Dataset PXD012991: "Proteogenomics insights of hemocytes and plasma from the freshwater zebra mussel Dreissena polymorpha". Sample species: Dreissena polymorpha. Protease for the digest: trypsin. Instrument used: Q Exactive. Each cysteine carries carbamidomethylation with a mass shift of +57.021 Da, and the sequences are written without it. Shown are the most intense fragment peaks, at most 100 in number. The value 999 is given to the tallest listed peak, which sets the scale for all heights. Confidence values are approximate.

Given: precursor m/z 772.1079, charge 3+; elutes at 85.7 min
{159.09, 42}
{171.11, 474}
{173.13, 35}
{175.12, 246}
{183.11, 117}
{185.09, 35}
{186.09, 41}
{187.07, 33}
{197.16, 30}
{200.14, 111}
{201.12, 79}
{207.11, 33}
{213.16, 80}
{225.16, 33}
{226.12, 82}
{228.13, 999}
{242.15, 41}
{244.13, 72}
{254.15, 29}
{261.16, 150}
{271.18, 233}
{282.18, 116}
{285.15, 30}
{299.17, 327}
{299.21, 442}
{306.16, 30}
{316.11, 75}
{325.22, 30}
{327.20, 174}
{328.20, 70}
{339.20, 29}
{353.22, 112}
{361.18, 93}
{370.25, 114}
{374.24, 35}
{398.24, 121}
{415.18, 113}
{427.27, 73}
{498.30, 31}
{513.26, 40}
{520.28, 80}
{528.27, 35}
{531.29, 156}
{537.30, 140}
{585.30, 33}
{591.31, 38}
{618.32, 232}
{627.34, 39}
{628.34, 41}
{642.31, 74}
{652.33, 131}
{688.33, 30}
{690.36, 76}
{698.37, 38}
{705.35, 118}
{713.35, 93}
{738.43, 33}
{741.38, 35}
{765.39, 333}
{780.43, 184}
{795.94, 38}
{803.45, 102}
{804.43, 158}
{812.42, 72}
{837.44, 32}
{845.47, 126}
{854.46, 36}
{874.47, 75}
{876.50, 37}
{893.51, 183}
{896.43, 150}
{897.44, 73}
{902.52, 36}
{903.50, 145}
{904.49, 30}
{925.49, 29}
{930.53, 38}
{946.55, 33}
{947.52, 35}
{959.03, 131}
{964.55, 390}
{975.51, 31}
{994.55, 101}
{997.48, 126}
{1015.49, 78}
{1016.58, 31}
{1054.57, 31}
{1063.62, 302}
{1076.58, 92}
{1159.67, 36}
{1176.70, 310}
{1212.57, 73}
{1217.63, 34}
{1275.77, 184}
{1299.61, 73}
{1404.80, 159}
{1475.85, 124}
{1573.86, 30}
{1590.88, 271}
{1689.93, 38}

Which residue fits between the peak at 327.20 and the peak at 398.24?
The step is 71.04; alanine (A) has residue mass 71.04 and matches it.

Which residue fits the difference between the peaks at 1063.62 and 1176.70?
For a gap of 113.08, the match is leucine or isoleucine (L/I), with residue mass 113.08.

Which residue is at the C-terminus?
K, lysine.

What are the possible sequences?
VAGVAGGLVDAEVLVALKDYLNK
Conf.: confident

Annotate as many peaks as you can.
171.11 = b2; 186.09 = int(AGG); 187.07 = int(DA); 200.14 = a3; 213.16 = int(LV); 228.13 = b3; 244.13 = y2-NH3; 261.16 = y2; 285.15 = int(GVAG); 299.17 = int(AGVA); 299.21 = a4; 316.11 = int(DAE); 327.20 = b4; 370.25 = a5; 374.24 = y3; 398.24 = b5; 415.18 = int(VDAE); 520.28 = y4-NH3; 537.30 = y4; 652.33 = y5; 738.43 = y13²⁺; 780.43 = y6; 795.94 = y14²⁺; 845.47 = y15²⁺; 893.51 = y7; 930.53 = y17²⁺; 947.52 = y8-NH3; 959.03 = y18²⁺; 964.55 = y8; 994.55 = y19²⁺; 1063.62 = y9; 1159.67 = y10-NH3; 1176.70 = y10; 1275.77 = y11; 1404.80 = y12; 1475.85 = y13; 1573.86 = y14-NH3; 1590.88 = y14; 1689.93 = y15